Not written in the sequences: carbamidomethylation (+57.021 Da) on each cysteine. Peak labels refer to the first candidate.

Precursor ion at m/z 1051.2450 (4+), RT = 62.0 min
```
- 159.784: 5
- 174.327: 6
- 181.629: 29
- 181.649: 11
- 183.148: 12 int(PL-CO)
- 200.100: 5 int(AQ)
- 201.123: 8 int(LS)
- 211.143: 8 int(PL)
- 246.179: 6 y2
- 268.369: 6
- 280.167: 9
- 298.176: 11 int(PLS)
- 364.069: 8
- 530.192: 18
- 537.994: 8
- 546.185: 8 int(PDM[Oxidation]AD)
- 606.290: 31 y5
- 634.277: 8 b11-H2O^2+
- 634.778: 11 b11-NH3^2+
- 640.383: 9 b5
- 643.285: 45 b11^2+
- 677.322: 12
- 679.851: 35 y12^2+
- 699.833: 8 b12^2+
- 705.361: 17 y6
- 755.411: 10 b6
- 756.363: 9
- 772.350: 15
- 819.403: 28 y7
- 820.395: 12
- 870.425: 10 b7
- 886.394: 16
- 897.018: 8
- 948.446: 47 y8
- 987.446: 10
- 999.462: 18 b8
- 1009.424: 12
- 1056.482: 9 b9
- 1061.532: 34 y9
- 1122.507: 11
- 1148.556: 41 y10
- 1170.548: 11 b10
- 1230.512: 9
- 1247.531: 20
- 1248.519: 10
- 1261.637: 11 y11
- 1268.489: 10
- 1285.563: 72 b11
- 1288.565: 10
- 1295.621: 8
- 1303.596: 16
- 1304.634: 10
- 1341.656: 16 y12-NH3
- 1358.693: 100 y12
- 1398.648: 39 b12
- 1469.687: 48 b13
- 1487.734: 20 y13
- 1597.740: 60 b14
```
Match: YILHIDDEGNDIAQPDM[Oxidation]ADLINTMEPLSLENVNDMVK
Confidence: low
Next best: YILHIDDEGNDIAQPDMADLINTM[Oxidation]EPLSLENVNDMVK (low)
The site of the modification is ambiguous.
Organism: Saccharomyces cerevisiae
Measured neutral mass: 4200.951 Da

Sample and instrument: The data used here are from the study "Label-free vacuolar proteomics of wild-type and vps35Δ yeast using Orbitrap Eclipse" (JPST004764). Sample source (organism): Saccharomyces cerevisiae. The sample: strain: BY4741; material: isolated vacuoles; genotype: vps35 deletion; time: stationary phase. The protease used was trypsin. Spectra were acquired by HCD fragmentation; the instrument was Orbitrap Eclipse.